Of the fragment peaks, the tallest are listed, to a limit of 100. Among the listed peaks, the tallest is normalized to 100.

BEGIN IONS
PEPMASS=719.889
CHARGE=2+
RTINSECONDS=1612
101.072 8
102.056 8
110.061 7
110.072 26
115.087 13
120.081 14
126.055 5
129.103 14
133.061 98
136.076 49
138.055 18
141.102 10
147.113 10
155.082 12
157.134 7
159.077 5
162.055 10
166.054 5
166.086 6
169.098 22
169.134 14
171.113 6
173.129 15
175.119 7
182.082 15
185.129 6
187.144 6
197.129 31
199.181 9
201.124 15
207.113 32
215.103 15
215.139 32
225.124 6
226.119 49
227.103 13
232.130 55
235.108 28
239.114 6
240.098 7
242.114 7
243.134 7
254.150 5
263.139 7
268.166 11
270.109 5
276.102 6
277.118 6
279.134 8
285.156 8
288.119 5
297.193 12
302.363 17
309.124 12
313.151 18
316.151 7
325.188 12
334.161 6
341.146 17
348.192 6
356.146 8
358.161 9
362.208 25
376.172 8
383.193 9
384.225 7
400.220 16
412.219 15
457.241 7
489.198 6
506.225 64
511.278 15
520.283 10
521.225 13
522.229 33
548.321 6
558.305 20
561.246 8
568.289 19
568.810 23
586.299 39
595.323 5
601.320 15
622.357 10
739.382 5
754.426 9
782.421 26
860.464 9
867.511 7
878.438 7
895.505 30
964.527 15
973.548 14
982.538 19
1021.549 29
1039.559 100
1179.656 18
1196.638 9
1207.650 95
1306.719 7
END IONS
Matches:
* AYITHPVLSGPAVN - 0.99
Modified residues: none | Theoretical neutral mass: 1437.7616 Da | Explained intensity: 65% | Cleavages seen: 10 of 13 | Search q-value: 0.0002 | Observed mass: 1437.763 Da | Cleavage: one end was not made by the enzyme | Order taken from the database: A1-Y2, T4-H5, P6-V7
Annotation:
- imm H, 110.07
- y1, 133.06
- imm Y, 136.08
- internal PA-CO, 141.10
- internal GP, 155.08
- internal PA, 169.10
- internal PV-CO, 169.13
- internal AV, 171.11
- internal LS-CO, 173.13
- internal IT-CO, 187.14
- internal PV, 197.13
- internal LS, 201.12
- a2, 207.11
- y2-NH3, 215.10
- internal IT, 215.14
- internal GPA, 226.12
- y2, 232.13
- b2, 235.11
- internal TH, 239.11
- internal SGP, 242.11
- internal PAV, 268.17
- y3-H2O, 285.16
- internal SGPA, 313.15
- internal GPAV, 325.19
- b3, 348.19
- y4-NH3, 383.19
- y4, 400.22
- y5, 457.24
- b10-H2O^2, 511.28
- b10^2, 520.28
- a5, 558.31
- b5-H2O, 568.29
- b11^2, 568.81
- b5, 586.30
- b12-H2O^2, 595.32
- a7, 754.43
- b7, 782.42
- a8, 867.51
- b8, 895.51
- b9-H2O, 964.53
- b9, 982.54
- b10-H2O, 1021.55
- b10, 1039.56
- a12, 1179.66
- b12, 1207.65
- b13, 1306.72

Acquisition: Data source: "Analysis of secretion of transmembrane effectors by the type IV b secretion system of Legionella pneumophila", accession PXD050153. The sample comes from Legionella pneumophila. The protease here was trypsin. Instrument used: Q Exactive. Fragmentation used: HCD.